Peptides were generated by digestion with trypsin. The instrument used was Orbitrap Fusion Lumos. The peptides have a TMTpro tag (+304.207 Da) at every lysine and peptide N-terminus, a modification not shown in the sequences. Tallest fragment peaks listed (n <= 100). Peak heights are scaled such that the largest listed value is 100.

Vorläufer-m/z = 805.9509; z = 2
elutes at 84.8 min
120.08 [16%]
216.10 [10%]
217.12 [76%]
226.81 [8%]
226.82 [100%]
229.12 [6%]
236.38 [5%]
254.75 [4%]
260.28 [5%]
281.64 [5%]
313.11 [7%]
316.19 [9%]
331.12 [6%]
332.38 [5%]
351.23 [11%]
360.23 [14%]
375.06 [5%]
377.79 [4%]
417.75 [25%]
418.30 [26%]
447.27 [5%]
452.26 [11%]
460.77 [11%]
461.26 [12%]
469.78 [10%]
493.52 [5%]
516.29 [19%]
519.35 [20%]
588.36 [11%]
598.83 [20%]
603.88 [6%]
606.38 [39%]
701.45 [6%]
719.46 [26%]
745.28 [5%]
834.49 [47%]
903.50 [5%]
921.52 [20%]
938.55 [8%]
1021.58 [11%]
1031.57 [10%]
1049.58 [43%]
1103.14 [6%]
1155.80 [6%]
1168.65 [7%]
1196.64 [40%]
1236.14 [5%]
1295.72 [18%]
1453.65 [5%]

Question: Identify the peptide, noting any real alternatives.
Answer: ITSLDSQFVVPT [confident]

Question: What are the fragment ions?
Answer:
120.08  imm. F
216.10  int(SQ)
217.12  y2
229.12  int(LD)
313.11  int(DSQ-H2O)
316.19  y3
331.12  int(DSQ)
418.30  b1
519.35  b2
588.36  b3-H2O
606.38  b3
701.45  b4-H2O
719.46  b4
834.49  b5
903.50  b6-H2O
921.52  b6
1021.58  a7
1031.57  b7-H2O
1049.58  b7
1168.65  a8
1196.64  b8
1295.72  b9